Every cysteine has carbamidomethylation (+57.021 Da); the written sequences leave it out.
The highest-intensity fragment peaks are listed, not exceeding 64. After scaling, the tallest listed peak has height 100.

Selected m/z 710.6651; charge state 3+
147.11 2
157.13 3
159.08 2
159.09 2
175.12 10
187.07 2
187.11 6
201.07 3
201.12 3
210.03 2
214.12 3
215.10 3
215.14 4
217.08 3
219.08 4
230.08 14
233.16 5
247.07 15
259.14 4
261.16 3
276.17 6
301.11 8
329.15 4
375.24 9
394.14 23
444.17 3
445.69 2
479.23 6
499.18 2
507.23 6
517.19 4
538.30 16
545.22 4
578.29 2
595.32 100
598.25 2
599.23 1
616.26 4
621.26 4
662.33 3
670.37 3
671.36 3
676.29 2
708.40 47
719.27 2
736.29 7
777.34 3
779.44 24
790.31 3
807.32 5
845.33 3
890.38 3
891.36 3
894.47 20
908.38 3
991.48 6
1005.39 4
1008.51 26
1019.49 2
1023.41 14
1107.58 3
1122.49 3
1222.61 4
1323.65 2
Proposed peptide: MDFINDATDVNDALGYVTR (99%)
Modifications: none | Chemical formula: C91H140N24O33S | Precursor error: -0.0 ppm | Bonds covered: 17 of 18 | Taxon: Homo sapiens | Measured neutral mass: 2128.973 Da
Peak identities:
  159.08 internal-DA-CO
  175.12 y1
  187.07 internal-DA
  187.11 internal-DV-CO
  201.12 internal-VT
  214.12 internal-VN
  215.10 internal-DV
  217.08 internal-TD
  219.08 a2
  230.08 internal-ND
  233.16 internal-FI-CO
  247.07 b2
  259.14 y2-NH3
  261.16 internal-FI
  276.17 y2
  301.11 internal-NDA
  329.15 internal-DVN
  375.24 y3
  394.14 b3
  444.17 internal-DVND
  479.23 a4
  507.23 b4
  538.30 y4
  578.29 y5-NH3
  595.32 y5
  621.26 b5
  662.33 y12^2+
  708.40 y6
  719.27 b6-NH3
  736.29 b6
  779.44 y7
  790.31 b7-NH3
  890.38 b8-H2O
  891.36 b8-NH3
  894.47 y8
  908.38 b8
  991.48 y9-NH3
  1005.39 b9-H2O
  1008.51 y9
  1023.41 b9
  1107.58 y10
  1122.49 b10
  1222.61 y11
  1323.65 y12

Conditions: The sample comes from Homo sapiens. Sample details: material: lung tissue; clinical group: lung adenocarcinoma tumor; method: nanoLC-MS/MS, Q Exactive Plus, data-dependent, label-free. Acquired with HCD fragmentation.